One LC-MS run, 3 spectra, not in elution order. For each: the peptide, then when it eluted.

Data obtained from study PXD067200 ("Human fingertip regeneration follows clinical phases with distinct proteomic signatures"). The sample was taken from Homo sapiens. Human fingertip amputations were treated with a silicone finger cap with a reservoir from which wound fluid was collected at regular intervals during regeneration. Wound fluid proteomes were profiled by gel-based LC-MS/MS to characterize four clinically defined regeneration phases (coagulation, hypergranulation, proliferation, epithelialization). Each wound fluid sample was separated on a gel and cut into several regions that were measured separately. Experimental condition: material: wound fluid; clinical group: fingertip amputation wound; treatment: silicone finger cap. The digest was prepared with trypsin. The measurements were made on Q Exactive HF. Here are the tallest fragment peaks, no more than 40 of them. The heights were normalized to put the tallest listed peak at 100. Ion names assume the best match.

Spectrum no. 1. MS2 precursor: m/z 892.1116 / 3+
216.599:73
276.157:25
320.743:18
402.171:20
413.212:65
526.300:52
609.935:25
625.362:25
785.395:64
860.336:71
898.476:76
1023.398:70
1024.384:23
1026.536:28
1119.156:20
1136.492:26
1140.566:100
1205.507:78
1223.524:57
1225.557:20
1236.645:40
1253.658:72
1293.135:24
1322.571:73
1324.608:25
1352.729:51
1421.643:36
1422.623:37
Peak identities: 276.157 -> y2; 413.212 -> y3; 526.300 -> y4; 625.362 -> y5; 785.395 -> y6; 898.476 -> y7; 1026.536 -> y8; 1140.566 -> y9; 1253.658 -> y10; 1352.729 -> y11; 860.336 -> b7; 1023.398 -> b8; 1136.492 -> b9; 1223.524 -> b10; 1322.571 -> b11; 1421.643 -> b12; 1236.645 -> y10-NH3; 1205.507 -> b10-H2O
Peptide matches: {"RMPC[Carbamidomethyl]AEDYLSVVLNQLC[Carbamidomethyl]VLHEK": "high, 99%"}
Recorded at 93.8 min

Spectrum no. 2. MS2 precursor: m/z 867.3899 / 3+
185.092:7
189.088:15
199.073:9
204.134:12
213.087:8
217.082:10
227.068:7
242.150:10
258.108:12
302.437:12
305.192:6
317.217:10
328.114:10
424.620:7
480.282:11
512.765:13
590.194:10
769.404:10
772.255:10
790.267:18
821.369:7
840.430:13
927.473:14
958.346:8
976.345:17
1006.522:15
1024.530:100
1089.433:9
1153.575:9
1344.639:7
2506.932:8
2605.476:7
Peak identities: 204.134 -> y2; 317.217 -> y3; 480.282 -> y4; 769.404 -> y7; 840.430 -> y8; 927.473 -> y9; 1024.530 -> y10; 512.765 -> y10^2+; 1153.575 -> y11; 217.082 -> b2; 590.194 -> b5; 790.267 -> b7; 976.345 -> b8; 1089.433 -> b9; 1006.522 -> y10-H2O; 199.073 -> b2-H2O; 328.114 -> b3-H2O; 772.255 -> b7-H2O; 958.346 -> b8-H2O; 189.088 -> a2; 185.092 -> internal-PS; 242.150 -> internal-IQ; 258.108 -> internal-QE
Peptide matches: {"DTEDEEAWIQETEPSATSTYLGK": "high, 99%"}
Recorded at 89.1 min

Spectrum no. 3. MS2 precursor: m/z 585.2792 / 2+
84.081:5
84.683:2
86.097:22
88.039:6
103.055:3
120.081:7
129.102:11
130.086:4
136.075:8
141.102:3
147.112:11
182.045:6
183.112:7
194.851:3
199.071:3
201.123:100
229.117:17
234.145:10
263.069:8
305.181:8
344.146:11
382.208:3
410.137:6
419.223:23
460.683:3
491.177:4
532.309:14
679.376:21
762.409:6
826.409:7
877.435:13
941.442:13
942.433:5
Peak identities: 147.112 -> y1; 234.145 -> y2; 305.181 -> y3; 419.223 -> y4; 532.309 -> y5; 679.376 -> y6; 826.409 -> y7; 941.442 -> y8; 229.117 -> b2; 344.146 -> b3; 491.177 -> b4; 129.102 -> y1-H2O; 130.086 -> y1-NH3; 762.409 -> y7-CH4SO; 877.435 -> y8-CH4SO; 88.039 -> a1; 201.123 -> a2; 263.069 -> internal-DM[Oxidation]; 410.137 -> internal-DM[Oxidation]F; 84.081 -> K-NH3 immonium; 86.097 -> L/I immonium; 120.081 -> F immonium
Peptide matches: {"DLDM[Oxidation]FINASK": "high, 99%"}
Recorded at 73.9 min